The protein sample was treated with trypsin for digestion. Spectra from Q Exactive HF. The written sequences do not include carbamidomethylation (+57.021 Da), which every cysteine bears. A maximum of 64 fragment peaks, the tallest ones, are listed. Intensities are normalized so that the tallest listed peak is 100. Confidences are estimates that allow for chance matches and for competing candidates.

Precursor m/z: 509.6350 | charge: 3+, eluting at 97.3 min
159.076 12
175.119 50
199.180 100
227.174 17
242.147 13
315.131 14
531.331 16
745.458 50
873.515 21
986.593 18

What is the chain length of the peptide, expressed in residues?
It has 13 residues.

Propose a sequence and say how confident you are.
#1 LIQDALQTLLKDR | 0.99

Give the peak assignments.
ion	m/z
a2+	199.180
y1+	175.119
y6+	745.458
y7+	873.515
y8+	986.593
b2+	227.174
y4+	531.331
internal QDA	315.131

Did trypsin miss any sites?
The number of missed sites is 1: after K11.

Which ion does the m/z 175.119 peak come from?
Assignment for m/z 175.119: y1+, i.e. the last residue (R), charge 1+.